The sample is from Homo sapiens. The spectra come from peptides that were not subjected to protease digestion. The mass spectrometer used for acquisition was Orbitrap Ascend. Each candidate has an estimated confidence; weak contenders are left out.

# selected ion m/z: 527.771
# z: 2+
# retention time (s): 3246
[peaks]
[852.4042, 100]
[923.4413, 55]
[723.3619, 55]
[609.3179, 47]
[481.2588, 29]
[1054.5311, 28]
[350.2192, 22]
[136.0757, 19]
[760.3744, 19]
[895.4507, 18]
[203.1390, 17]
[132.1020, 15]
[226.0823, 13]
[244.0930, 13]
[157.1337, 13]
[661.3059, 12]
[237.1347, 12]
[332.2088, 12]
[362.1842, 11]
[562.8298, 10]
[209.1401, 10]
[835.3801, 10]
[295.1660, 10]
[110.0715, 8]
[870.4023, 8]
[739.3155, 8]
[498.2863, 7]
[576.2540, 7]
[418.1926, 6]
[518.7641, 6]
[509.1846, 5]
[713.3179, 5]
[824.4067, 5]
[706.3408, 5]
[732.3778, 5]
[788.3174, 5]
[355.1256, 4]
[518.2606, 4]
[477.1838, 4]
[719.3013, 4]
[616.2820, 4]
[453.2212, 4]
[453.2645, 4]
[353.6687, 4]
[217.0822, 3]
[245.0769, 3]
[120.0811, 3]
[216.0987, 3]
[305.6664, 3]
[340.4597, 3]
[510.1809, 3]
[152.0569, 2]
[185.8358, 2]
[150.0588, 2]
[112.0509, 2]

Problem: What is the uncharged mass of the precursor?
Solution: Mass (neutral) 1053.527 Da, computed as (m/z − 1.00728) × 2.

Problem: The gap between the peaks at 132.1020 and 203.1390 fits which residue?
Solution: The distance between the peaks is 71.0370, which fits the residue mass of alanine (A), 71.0371.

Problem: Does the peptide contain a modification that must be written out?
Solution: Nope.

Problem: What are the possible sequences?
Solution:
- HVIMQNEAL | 99%

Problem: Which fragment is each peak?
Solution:
ion	m/z
Imm-H	110.0715
y1	132.1020
y2	203.1390
a2	209.1401
NE-CO internal	216.0987
NE-H2O internal	226.0823
b2	237.1347
NE internal	244.0930
b3-H2O	332.2088
b3	350.2192
b6-NH3++	353.6687
b6++	362.1842
b7-NH3++	418.1926
b8-H2O++	453.2212
a4	453.2645
b4	481.2588
precursor-H2O++	518.7641
b5	609.3179
b6-NH3	706.3408
b6	723.3619
a7	824.4067
b7-NH3	835.3801
b7	852.4042
a8	895.4507
b8	923.4413
precursor	1054.5311

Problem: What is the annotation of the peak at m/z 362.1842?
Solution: The signal at m/z 362.1842 corresponds to b6++, namely the first 6 residues (HVIMQN), charge 2+.